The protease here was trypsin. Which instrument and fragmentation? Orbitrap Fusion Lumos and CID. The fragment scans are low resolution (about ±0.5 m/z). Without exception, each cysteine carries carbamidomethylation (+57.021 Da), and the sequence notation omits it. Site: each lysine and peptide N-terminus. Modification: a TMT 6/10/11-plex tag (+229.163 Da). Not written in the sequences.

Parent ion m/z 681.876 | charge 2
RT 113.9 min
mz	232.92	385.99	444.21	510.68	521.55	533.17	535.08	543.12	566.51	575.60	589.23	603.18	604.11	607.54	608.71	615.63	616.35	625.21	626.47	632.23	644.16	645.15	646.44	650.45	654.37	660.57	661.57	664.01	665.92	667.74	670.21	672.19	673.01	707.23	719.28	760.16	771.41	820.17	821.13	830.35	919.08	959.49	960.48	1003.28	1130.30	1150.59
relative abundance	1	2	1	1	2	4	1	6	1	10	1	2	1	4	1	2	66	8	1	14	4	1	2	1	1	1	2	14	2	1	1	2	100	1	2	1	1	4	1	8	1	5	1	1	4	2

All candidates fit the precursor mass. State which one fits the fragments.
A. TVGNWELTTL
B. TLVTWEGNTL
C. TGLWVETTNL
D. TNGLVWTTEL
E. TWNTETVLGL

(B)
b and y ions that find a matching peak: 2 for A, 11 for B, 0 for C, 1 for D and 0 for E.

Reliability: firm
Ion assignments:
y5+ 533.17
b3+ 543.12
a4+ 616.35
b4+ 644.16
b4+ M+1 645.15
prec-H2O++ 673.01
y7+ 820.17
y7+ M+1 821.13
b5+ 830.35
b6+ 959.49
b6+ M+1 960.48
b8+ 1130.30